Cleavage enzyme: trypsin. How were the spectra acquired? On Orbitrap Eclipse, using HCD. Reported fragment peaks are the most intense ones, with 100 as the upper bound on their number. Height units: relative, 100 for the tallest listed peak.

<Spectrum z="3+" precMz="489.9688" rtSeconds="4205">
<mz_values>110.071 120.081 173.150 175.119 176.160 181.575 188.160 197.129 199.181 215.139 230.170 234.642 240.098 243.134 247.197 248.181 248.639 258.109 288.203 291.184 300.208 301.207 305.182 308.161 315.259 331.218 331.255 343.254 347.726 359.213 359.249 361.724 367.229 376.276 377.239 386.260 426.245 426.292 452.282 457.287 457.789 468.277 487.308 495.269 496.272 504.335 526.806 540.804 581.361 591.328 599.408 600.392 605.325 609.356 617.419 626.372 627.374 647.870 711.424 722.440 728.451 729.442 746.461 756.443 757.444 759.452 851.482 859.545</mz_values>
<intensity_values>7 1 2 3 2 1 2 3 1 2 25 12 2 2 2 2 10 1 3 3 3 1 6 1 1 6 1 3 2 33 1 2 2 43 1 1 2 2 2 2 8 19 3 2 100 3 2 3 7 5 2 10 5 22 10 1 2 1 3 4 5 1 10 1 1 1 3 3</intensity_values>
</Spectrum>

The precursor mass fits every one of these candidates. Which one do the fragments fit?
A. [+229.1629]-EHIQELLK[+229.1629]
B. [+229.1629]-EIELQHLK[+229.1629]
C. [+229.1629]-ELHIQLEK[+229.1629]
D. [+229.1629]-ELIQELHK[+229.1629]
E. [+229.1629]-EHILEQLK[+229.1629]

Selected: E, [+229.1629]-EHILEQLK[+229.1629].

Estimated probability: 99%
Assignments: 376.276 y1; 617.419 y3; 746.461 y4; 859.545 y5; 359.213 b1; 496.272 b2; 248.639 b2^2; 609.356 b3; 305.182 b3^2; 722.440 b4; 361.724 b4^2; 851.482 b5; 426.245 b5^2; 359.249 y1-17; 599.408 y3-18; 600.392 y3-17; 728.451 y4-18; 729.442 y4-17; 331.218 a1; 468.277 a2; 581.361 a3; 215.139 internal-LE-28; 240.098 internal-EQ-18; 243.134 internal-LE; 258.109 internal-EQ; 110.071 imm. H; 230.170 intact tag